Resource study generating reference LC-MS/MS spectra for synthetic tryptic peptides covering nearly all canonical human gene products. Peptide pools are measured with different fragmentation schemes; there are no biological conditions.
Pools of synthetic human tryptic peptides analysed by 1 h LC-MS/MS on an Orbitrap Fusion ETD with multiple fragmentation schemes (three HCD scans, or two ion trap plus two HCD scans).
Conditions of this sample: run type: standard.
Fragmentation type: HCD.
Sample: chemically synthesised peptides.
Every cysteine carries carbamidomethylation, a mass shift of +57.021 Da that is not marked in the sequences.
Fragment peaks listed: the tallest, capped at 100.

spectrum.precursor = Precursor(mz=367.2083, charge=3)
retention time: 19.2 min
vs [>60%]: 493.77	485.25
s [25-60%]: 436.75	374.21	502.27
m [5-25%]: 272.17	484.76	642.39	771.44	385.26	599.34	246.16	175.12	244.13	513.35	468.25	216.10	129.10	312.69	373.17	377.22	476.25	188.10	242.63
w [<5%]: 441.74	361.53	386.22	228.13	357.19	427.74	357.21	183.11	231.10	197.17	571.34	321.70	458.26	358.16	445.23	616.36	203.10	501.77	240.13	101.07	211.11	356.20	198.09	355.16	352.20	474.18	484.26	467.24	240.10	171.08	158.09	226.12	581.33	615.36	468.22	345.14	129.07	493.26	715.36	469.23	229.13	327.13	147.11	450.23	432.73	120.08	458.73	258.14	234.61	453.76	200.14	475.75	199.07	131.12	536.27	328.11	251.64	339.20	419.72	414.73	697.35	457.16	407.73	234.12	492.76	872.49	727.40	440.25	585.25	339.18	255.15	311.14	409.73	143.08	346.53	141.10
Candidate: INTEEKLPR
Assignment confidence: 0.99
Modifications: none | Formula: C47H82N14O16 | Intensity explained: 63% | Bond coverage: 8 of 8 | Precursor neutral mass: 1098.603 Da | Residues whose order the peaks leave open: none
Ions assigned: y1-17 (158.09), y1 (175.12), NT-28 internal (188.10), NT-18 internal (198.09), a2 (200.14), TE-28 internal (203.10), b2-17 (211.11), NT internal (216.10), b2 (228.13), TE internal (231.10), EK-18 internal (240.13), y2-17 (255.15), EK internal (258.14), y2 (272.17), y5-18^2 (312.69), y5^2 (321.70), NTE-18 internal (327.13), NTE internal (345.14), precursor-17^3 (361.53), y6-18^2 (377.22), y3 (385.26), y6^2 (386.22), y7-18^2 (427.74), y7^2 (436.75), NTEE internal (474.18), y8-18^2 (484.76), y8-17^2 (485.25), y8^2 (493.77), y4 (513.35), y5 (642.39), b6-18 (697.35), b6 (715.36), y6 (771.44), y7 (872.49)